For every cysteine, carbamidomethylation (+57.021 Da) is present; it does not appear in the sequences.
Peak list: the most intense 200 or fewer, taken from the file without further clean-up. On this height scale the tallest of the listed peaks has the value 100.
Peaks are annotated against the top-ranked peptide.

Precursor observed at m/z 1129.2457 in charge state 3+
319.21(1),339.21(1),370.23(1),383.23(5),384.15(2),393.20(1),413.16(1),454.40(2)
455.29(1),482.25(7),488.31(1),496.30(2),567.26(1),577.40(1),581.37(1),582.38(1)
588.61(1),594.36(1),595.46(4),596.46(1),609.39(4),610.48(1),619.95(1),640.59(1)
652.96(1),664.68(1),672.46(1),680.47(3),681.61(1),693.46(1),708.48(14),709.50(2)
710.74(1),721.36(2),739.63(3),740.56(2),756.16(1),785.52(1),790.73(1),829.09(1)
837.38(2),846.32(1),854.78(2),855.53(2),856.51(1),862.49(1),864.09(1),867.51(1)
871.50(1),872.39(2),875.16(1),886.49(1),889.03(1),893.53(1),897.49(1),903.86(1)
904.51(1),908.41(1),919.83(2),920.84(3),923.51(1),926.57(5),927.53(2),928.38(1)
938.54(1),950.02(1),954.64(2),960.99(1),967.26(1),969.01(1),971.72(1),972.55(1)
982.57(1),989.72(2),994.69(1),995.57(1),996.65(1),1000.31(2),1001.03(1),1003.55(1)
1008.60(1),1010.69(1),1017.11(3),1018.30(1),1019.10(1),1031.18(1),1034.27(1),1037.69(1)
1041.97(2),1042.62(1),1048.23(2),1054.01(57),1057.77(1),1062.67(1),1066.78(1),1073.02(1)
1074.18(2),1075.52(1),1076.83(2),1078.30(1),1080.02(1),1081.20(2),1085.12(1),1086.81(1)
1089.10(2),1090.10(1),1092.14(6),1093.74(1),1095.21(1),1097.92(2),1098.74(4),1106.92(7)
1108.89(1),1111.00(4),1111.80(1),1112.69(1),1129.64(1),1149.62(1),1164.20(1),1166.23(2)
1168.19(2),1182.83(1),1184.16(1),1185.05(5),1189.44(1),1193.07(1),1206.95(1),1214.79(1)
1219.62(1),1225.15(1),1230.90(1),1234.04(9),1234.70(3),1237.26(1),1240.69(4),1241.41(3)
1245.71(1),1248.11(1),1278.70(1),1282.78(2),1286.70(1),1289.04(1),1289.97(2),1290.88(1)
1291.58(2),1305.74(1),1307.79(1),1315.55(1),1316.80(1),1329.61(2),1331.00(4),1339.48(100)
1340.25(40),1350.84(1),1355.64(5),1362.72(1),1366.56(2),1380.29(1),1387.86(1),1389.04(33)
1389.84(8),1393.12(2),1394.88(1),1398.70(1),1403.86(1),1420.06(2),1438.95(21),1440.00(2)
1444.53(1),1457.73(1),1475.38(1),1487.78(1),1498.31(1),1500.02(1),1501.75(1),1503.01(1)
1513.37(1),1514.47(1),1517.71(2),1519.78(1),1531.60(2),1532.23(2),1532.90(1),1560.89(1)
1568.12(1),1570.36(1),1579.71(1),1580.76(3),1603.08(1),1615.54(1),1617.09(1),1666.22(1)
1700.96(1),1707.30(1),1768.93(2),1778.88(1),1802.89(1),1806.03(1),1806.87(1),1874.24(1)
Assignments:
482.25: a4
609.39: b5
610.48: b5 isotope
680.47: a6
708.48: b6
709.50: b6 isotope
926.57: y22^3
1054.01: y25^3
1092.14: y17^2
1185.05: y18^2
1234.04: y19^2
1234.70: b20-18^2
1339.48: y21^2
1389.04: y22^2
1438.95: y23^2
1532.23: y24^2
1580.76: b13
Peptide candidates: {"LLPWVVPN[Deamidated]PWFDDNWIVTYELDQVNRR": "weak", "LLPWVVPNPWFDDNWIVTYELDQVNRR via the M+1 peak": "very weak"}
The extra dalton could be deamidation or an isotope peak.
Neutral mass: 3384.715 Da

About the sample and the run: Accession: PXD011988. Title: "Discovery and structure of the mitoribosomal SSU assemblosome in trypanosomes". Organism(s): Trypanosoma brucei brucei TREU927. Protein digestion was performed with trypsin. Analysis was carried out on LTQ Orbitrap Elite. MS2 resolution: low (0.5 m/z tolerance).